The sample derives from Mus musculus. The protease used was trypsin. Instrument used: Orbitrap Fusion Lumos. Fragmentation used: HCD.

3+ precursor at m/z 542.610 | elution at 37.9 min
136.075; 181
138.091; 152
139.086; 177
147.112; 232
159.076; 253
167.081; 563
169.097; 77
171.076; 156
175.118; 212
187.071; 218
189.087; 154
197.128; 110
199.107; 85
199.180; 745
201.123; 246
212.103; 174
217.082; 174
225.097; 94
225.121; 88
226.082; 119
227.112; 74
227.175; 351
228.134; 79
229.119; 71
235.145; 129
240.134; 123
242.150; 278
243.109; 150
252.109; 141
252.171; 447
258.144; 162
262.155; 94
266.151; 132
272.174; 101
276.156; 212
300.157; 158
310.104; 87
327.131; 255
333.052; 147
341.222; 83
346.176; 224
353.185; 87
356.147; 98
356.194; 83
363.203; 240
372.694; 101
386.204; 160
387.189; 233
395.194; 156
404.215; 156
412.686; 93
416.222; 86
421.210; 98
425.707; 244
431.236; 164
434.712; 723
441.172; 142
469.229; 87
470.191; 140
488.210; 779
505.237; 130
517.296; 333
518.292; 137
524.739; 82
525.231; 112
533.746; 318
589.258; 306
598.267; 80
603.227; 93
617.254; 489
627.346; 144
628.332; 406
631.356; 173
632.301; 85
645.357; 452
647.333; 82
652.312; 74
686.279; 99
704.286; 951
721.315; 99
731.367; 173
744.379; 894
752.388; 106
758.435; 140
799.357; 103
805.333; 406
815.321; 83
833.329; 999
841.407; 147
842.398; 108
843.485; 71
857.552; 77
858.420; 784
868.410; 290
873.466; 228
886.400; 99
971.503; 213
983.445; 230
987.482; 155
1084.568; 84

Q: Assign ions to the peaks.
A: 147.112: y1; 276.156: y2; 404.215: y3; 517.296: y4; 645.357: y5; 758.435: y6; 873.466: y7; 1084.568: y9; 187.071: b2; 300.157: b3; 258.144: y2-H2O; 386.204: y3-H2O; 387.189: y3-NH3; 627.346: y5-H2O; 628.332: y5-NH3; 525.231: b5-NH3; 159.076: a2

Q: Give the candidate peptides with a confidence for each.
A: DAIQNPNDIQLQEK
Probability: 99%

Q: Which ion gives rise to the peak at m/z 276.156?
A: mz=276.156; ion=y2; description=the last 2 residues (EK), charge 1+

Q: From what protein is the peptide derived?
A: CYFIP-related Rac1 interactor A (Cyria, Q8BHZ0), residues 64 to 77.

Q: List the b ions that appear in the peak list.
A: b2 and b3.

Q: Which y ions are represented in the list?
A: y1, y2, y3, y4, y5, y6, y7 and y9.